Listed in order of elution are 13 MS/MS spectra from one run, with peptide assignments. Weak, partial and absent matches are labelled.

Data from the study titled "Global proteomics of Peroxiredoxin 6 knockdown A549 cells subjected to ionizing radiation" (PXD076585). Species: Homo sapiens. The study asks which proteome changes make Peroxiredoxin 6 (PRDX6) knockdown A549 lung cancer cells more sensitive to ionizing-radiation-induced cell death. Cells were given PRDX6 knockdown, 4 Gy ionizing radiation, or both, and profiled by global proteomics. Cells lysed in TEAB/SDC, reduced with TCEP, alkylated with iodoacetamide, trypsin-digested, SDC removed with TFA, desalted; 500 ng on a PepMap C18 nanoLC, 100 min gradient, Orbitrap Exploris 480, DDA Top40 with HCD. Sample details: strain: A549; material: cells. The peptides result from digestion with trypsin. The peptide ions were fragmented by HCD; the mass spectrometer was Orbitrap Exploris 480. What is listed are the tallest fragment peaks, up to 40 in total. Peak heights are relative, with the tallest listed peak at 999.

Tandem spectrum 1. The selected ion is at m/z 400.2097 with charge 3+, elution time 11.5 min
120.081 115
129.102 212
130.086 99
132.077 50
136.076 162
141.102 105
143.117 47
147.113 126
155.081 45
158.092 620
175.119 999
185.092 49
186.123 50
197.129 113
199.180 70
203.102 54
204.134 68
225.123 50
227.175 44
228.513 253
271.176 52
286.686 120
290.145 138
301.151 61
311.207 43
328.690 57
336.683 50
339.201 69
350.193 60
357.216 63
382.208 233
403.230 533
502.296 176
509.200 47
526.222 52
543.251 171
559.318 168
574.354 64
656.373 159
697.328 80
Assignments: y1 +R (175.119) | y2 +D (290.145) | y3 +L (403.230) | y4 +V (502.296) | y5 +G (559.318) | y6 +P (656.373) | y6²⁺ (328.690) | b4 (543.251) | b6 +PG (697.328) | y1-NH3 (158.092) | b4-NH3 (526.222) | internal PG (155.081)
Likeliest peptide: [+57.0215]-NQKDPGVLDR, probability 0.50 or NQK[+57.0215]DPGVLDR, probability 0.20 or NQKD[+57.0215]PGVLDR, probability 0.05
Observed mass: 1197.607 Da

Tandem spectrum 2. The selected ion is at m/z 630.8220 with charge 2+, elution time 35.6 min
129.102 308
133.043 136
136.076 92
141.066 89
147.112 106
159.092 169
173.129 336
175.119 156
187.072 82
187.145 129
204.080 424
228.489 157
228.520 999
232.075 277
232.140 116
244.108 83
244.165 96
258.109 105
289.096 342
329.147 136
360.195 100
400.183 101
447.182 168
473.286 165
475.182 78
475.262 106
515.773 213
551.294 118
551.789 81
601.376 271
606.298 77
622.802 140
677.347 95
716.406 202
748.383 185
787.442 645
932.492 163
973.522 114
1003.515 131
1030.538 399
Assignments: y1 +K (147.112) | y4 +N[+0.9840]GR (475.262) | y5 +M (606.298) | y6 +A (677.347) | y7 +A (748.383) | y9 +AL (932.492) | b2 +DA (187.072) | b3 +A (258.109) | b4 +A (329.147) | b5 +A (400.183) | y1-H2O (129.102)
Likeliest peptide: DAAAALAAMN[+0.9840]GRK, probability 0.55 or DAAAALAAMNGR[+0.9840]K, probability 0.30
Taxon: Homo sapiens
Observed mass: 1259.629 Da

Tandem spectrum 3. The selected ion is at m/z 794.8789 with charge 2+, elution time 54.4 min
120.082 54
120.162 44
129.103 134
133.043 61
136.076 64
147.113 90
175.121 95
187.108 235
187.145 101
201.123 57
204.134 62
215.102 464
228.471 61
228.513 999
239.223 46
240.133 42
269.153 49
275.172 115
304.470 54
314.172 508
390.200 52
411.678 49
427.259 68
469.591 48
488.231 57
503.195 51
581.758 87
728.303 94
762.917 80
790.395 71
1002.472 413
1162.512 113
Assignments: y1 +K[+57.0215] (204.134) | y2 +A (275.172) | y3 +D (390.200) | y7 (790.395) | y9 +PD (1002.472) | y10 +C[+57.0215] (1162.512) | y10²⁺ (581.758) | b2 +DV (215.102) | b3 +V (314.172) | b4 +I (427.259) | a2 (187.108) | internal SL (201.123) | imm. C(cam) (133.043)
Likeliest peptide: DVVIC[+57.0215]PDASLEDAK[+57.0215], probability 0.50 or DVVIC[+57.0215]PDASLED[+57.0215]AK, probability 0.15
Observed mass: 1587.743 Da

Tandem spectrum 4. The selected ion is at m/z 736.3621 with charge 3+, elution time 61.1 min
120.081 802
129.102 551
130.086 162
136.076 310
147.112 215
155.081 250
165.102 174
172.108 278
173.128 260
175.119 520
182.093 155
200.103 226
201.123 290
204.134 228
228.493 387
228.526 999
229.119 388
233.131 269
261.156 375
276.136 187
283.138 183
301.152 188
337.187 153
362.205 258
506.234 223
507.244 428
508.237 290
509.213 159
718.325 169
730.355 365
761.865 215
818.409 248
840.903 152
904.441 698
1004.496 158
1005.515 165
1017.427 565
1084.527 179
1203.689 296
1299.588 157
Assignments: y1 +K (147.112) | y2 +G (204.134) | y13²⁺ (761.865) | y14²⁺ +I (818.409) | y16²⁺ +GD (904.441) | y18²⁺ +TV (1004.496) | b2 +QA (200.103) | b3 +T (301.152) | y1-H2O (129.102) | y1-NH3 (130.086) | b2-H2O (182.093) | b3-H2O (283.138) | a2 (172.108) | precursor-H2O³⁺ (730.355) | internal PGM[+57.0215]LDF (718.325) | imm. F (120.081)
Likeliest peptide: QATVGDINTERPGM[+57.0215]LDFTGK, probability 0.15 or QATVGDINTE[+57.0215]RPGMLDFTGK, probability 0.05 or QATVGDINTERPGMLD[+57.0215]FTGK, probability 0.05
Observed mass: 2206.064 Da

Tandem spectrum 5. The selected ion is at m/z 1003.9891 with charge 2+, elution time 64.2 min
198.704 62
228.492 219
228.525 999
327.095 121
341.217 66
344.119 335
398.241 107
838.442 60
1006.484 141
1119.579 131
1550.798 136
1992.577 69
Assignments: y9 (1006.484) | y10 +L (1119.579)
Likeliest peptide: DGSLEVTGQ[+0.9840]LGEVMKESAR, probability 0.40 or DGSLEVTGQLGEVMKESAR picked at isotope +1, probability 0.20
Observed mass: 2005.964 Da

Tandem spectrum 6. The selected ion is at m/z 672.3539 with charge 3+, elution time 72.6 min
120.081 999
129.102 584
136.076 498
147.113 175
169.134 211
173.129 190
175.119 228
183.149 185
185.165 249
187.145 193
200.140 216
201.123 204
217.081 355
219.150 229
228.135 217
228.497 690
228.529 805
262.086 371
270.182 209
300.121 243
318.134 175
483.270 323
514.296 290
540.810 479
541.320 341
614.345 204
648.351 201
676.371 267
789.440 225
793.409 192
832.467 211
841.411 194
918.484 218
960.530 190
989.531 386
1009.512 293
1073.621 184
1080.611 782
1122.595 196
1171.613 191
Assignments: y1 +R (175.119) | y4 +PNP (483.270) | y9 (1080.611) | y9²⁺ (540.810) | y10²⁺ +F (614.345) | b2 +TD (217.081) | b3 +T (318.134) | b3-H2O (300.121) | imm. F (120.081)
Likeliest peptide: TDTLEDLFPTTK[+57.0215]IPNPR, probability 0.35
Observed mass: 2014.040 Da

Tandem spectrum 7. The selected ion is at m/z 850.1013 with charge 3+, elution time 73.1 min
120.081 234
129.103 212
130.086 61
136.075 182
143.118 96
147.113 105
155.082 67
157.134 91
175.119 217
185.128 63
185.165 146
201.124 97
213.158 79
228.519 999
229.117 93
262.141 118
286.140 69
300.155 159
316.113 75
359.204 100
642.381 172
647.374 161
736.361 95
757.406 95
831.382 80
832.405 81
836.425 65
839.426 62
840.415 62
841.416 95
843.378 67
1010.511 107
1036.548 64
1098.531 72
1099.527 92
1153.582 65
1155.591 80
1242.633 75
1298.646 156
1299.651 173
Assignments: y1 +K (147.113) | y2 +D (262.141) | y6 (642.381) | y7 +D (757.406) | y15²⁺ (836.425) | b2 +VL (213.158) | b14²⁺ (832.405) | y1-H2O (129.103) | y1-NH3 (130.086) | a2 (185.165) | internal AVD (286.140) | imm. F (120.081)
Likeliest peptide: VLMEKEFPGFLEN[+0.9840]QKDPLAVDK, probability 0.55 or VLMEKEFPGFLENQ[+0.9840]KDPLAVDK, probability 0.25
Observed mass: 2547.282 Da

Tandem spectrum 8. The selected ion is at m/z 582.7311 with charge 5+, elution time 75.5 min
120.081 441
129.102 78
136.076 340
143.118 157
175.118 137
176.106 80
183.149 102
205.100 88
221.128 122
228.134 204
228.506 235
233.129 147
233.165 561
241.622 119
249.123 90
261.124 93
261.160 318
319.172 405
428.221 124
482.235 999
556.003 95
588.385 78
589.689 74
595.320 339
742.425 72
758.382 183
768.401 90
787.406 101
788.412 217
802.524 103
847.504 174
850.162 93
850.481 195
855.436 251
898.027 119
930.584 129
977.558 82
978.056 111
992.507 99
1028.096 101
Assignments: y1 +R (175.118) | y3 +GS (319.172) | y4 +Y (482.235) | y4²⁺ (241.622) | y5 +I (595.320) | y6 +Y (758.382) | y7 +P (855.436) | y7²⁺ (428.221) | b2 +IF (261.160) | b17²⁺ (1028.096) | y14-H2O²⁺ (850.481) | a2 (233.165) | internal FT-CO (221.128) | internal PY-CO (233.129) | internal FT (249.123) | internal PY (261.124) | imm. F (120.081) | imm. Y (136.076)
Likeliest peptide: IFTPLLHQIELEKPK[+57.0215]PIPYIYGSR, probability 0.10 or IFTPLLHQIELEK[+57.0215]PKPIPYIYGSR, probability 0.10 or IFTPLLH[+57.0215]QIELEKPKPIPYIYGSR, probability 0.05
Observed mass: 2908.619 Da

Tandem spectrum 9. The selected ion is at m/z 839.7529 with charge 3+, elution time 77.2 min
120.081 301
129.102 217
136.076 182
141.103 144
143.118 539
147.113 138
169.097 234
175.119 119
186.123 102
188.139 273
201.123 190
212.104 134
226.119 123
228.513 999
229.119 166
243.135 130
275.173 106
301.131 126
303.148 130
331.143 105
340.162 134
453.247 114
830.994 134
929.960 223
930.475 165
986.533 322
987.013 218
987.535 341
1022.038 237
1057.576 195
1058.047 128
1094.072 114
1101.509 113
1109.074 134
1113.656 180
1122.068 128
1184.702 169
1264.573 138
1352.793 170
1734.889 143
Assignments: y1 +K (147.113) | y10 (1101.509) | y11 +Y (1264.573) | y15 (1734.889) | y20²⁺ (1094.072) | b2 +[+57.0215]-LC[+57.0215] (331.143) | y1-H2O (129.102) | a1 (143.118) | a2 (303.148) | internal PGG (212.104) | internal PGGQ (340.162) | internal PGGQL (453.247) | imm. F (120.081) | imm. Y (136.076)
Likeliest peptide: [+57.0215]-LC[+57.0215]PGGQLPFLLYGTEVHTDTNK, probability 0.40
Observed mass: 2516.237 Da

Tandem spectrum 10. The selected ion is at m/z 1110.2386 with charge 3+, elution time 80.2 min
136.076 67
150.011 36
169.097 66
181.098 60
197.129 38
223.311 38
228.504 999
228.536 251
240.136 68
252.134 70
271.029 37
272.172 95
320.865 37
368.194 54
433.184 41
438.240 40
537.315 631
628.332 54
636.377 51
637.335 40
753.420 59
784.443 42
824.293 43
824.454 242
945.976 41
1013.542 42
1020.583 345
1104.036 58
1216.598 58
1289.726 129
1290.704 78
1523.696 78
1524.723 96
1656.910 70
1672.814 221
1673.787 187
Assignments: y2 +PR (272.172) | y5 +PPA (537.315) | y6 +V (636.377) | y11 (1216.598) | y15 (1672.814) | b8 (753.420) | b9 +A (824.454) | b11 +PV (1020.583) | b14 +PTA (1289.726) | b19 (1656.910) | b3-NH3²⁺ (169.097) | b18-H2O²⁺ (784.443) | internal PV (197.129) | internal PAA (240.136) | internal PAAGA (368.194)
Likeliest peptide: K[+57.0215]PAAGLSAAPVPTAPAAGAPLMDFGNDFVPPAPR, probability 0.30 or [+57.0215]-KPAAGLSAAPVPTAPAAGAPLMDFGNDFVPPAPR, probability 0.10
Observed mass: 3327.694 Da

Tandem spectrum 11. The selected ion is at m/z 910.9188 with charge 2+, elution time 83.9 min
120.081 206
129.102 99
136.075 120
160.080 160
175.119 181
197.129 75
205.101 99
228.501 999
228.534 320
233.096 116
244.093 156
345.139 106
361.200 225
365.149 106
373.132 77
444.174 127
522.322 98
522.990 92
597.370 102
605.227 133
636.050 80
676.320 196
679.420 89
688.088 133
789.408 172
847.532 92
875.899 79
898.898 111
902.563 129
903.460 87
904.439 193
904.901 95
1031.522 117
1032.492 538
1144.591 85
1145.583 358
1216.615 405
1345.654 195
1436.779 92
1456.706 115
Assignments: y1 +R (175.119) | y2 +W (361.200) | y4 +WQ[+0.9840] (676.320) | y5 +L (789.408) | y6 +D (904.439) | y7 +Q (1032.492) | y8 +I (1145.583) | y9 +A (1216.615) | y10 +E (1345.654) | b2 +MT (233.096) | b5 +DQE (605.227) | y11-NH3 (1456.706) | a2 (205.101) | internal DQ (244.093) | internal TDQ (345.139) | internal DQEA (444.174)
Likeliest peptide: MTDQEAIQDLWQ[+0.9840]WR, probability 0.98
Formula: C80H117N21O26S
Calculated mass: 1819.8199 Da
Error: +1.7 ppm
Intensity explained: 48%
Cleavages seen: 10 of 13
Taxon: Homo sapiens
Observed mass: 1819.823 Da

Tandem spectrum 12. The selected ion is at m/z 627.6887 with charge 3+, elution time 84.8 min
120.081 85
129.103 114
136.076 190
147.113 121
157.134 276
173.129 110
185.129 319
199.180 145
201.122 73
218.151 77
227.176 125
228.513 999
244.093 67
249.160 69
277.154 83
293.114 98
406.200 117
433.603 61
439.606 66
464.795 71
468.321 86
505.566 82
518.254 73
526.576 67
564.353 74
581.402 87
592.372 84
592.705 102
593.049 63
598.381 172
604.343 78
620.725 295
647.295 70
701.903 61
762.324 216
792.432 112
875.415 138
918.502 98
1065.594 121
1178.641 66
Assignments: y1 +K (147.113) | y2 +A (218.151) | y6 (604.343) | y8 +K[+57.0215]E (918.502) | y9 +F (1065.594) | y10 +L (1178.641) | y13²⁺ +YEL (792.432) | b2 +IA (185.129) | y1-H2O (129.103) | y2-NH3 (201.122) | y12-H2O²⁺ (701.903) | a2 (157.134) | internal IYE (406.200) | imm. F (120.081) | imm. Y (136.076)
Likeliest peptide: IAIYELLFK[+57.0215]EGVMVAK, probability 0.45 or IAIYELLFKE[+57.0215]GVMVAK, probability 0.20 or IAIYELLFKEGVM[+57.0215]VAK, probability 0.10
Observed mass: 1880.044 Da

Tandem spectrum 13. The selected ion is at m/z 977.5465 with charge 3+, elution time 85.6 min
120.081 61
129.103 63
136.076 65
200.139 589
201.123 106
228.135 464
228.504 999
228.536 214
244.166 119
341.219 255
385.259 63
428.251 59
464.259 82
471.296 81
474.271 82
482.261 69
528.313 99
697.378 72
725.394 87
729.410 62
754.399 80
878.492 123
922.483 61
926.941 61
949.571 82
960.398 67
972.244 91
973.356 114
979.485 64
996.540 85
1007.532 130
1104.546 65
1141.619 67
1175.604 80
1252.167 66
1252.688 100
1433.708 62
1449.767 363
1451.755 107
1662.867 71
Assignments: y4 (471.296) | y6 +PE (697.378) | y8 +K[+57.0215]N (996.540) | y12 (1449.767) | y12²⁺ (725.394) | y14 +NV (1662.867) | y22²⁺ (1252.167) | b2 +NL (228.135) | b3 +I (341.219) | b4 +S (428.251) | y1-H2O (129.103) | a2 (200.139) | internal IS (201.123) | internal VFLN (474.271) | internal PDLGV (482.261) | imm. F (120.081)
Likeliest peptide: NLISPDLGVVFLNVPENLK[+57.0215]NPEPNIK, probability 0.25 or NLISPDLGVVFLNVPENLKNPE[+57.0215]PNIK, probability 0.10
Observed mass: 2929.618 Da